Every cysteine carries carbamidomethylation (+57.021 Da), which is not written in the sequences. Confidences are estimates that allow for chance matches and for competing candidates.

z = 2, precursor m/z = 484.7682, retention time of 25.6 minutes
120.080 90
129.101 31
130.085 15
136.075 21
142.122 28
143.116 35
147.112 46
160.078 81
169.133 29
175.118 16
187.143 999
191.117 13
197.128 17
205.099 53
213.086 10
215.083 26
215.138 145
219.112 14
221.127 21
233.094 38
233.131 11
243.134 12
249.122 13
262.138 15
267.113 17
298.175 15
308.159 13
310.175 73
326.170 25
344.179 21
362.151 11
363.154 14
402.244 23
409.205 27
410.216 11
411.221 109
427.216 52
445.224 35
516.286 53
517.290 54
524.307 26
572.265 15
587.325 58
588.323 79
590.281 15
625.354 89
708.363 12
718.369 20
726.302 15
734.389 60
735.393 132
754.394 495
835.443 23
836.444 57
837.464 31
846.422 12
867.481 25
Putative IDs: {"TIETITYK": 0.99}
Mods: none
Chemical formula: C44H73N9O15
Calculated monoisotopic mass: 967.5226 Da
Explained intensity: 64%
Backbone bonds with an ion: 7 of 7
Neutral mass: 967.522 Da
Order not fixed by the main ion series: none
Peak assignments:
  147.112 y_1
  310.175 y_2
  411.221 y_3
  524.307 y_4
  625.354 y_5
  754.394 y_6
  867.481 y_7
  215.138 b_2
  344.179 b_3
  445.224 b_4
  129.101 y_1-H2O
  130.085 y_1-NH3
  197.128 b_2-H2O
  326.170 b_3-H2O
  427.216 b_4-H2O
  187.143 a_2
  243.134 int. IE
  136.075 imm. Y

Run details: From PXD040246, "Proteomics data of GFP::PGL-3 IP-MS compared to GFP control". The sample was sourced from Caenorhabditis elegans. The sample: material: embryos; treatment: heat stress (26 °C); extract: GFP-Trap immunoprecipitation. Digestion enzyme: trypsin. These are HCD spectra acquired on Orbitrap Exploris 480.